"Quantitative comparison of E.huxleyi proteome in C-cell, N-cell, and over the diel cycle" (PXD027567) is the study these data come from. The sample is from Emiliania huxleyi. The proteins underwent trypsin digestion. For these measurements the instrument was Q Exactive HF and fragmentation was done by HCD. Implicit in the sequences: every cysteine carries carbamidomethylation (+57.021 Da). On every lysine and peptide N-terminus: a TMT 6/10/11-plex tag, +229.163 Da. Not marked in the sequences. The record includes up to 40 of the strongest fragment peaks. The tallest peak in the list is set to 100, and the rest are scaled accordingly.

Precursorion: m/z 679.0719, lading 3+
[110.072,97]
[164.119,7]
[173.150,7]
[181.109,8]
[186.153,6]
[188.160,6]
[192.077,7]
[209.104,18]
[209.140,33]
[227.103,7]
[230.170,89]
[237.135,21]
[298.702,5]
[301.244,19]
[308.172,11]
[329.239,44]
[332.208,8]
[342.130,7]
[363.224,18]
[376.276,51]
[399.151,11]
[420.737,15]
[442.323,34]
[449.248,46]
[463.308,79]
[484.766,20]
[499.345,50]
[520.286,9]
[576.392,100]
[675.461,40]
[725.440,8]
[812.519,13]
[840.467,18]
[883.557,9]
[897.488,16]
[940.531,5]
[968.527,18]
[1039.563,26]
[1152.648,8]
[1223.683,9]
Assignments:
376.276 y1
463.308 y2
576.392 y3
675.461 y4
812.519 y5
883.557 y6
329.239 b1
442.323 b2
499.345 b3
725.440 b5
840.467 b6
897.488 b7
968.527 b8
1039.563 b9
1152.648 b10
1223.683 b11
301.244 a1
940.531 a8
181.109 AH-CO internal
209.104 AH internal
209.140 HV-CO internal
227.103 PE internal
237.135 HV internal
308.172 AHV internal
342.130 PED internal
399.151 GPED internal
110.072 imm(H)
230.170 intact tag
Ranking:
#1 VLGPEDGAALAHVISK (near certain, 99%)
PTMs: only the fixed ones | Chemical formula: C86[13C]8H157N21[15N]2O26 | Calculated mass: 2034.1879 Da | Backbone bonds with an ion: 14 of 15 | Species: Emiliania huxleyi | Precursor neutral mass: 2034.194 Da